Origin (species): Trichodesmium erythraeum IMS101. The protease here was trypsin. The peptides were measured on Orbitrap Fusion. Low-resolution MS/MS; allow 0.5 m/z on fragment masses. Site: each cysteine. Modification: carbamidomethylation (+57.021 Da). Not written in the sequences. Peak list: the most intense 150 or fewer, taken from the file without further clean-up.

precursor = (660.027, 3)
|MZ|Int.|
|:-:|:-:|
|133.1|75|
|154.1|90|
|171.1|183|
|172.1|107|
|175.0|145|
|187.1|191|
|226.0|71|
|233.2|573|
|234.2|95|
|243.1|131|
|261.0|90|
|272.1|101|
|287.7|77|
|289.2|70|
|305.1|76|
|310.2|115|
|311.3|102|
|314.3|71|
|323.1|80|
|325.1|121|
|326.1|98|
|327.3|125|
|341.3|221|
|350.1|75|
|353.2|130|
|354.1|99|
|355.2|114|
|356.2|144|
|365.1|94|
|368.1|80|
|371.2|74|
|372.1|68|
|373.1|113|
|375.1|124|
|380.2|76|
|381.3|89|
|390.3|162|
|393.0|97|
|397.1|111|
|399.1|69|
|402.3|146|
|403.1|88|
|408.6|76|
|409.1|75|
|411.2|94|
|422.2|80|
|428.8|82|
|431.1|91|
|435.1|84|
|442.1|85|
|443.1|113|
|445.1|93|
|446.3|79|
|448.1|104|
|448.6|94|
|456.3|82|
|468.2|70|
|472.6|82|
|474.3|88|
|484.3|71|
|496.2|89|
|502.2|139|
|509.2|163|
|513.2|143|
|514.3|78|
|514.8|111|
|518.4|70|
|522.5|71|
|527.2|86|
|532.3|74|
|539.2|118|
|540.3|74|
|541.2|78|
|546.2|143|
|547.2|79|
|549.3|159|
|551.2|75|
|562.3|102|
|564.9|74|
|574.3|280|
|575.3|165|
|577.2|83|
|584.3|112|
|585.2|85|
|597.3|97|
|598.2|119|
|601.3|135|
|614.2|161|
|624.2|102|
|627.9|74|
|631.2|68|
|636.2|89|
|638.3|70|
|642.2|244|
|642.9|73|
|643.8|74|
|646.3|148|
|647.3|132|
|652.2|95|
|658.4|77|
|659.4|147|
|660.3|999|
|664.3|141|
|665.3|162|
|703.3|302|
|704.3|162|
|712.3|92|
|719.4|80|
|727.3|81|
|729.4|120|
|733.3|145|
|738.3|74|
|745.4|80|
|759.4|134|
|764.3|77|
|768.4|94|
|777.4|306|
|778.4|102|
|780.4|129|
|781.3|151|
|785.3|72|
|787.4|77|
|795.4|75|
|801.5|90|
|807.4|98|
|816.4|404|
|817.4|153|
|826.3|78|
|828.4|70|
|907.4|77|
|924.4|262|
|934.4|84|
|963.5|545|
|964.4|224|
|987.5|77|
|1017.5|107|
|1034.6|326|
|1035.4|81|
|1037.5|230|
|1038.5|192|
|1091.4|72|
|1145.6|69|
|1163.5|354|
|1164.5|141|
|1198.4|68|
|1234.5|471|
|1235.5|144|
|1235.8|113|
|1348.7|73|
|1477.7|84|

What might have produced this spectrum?
IFELGAIAEAFIEGDVKR
Conf.: 99%
Alternatives: none found

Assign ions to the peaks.
175.0 y1, 402.3 y3, 574.3 y5, 703.3 y6, 816.4 y7, 963.5 y8, 1034.6 y9, 1163.5 y10, 1234.5 y11, 738.3 y14++, 638.3 b12++, 233.2 a2, 704.3 y6 isotope, 817.4 y7 isotope, 964.4 y8 isotope, 1035.4 y9 isotope, 1164.5 y10 isotope, 1235.5 y11 isotope

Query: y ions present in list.
y1, y3, y5, y6, y7, y8, y9, y10, y11 and y14.

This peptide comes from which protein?
Uncharacterized protein (Tery_0193, Q119Z1), residues 282 to 299.

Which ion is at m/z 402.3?
The m/z 402.3 peak is y3, meaning the last 3 residues (VKR), charge 1+.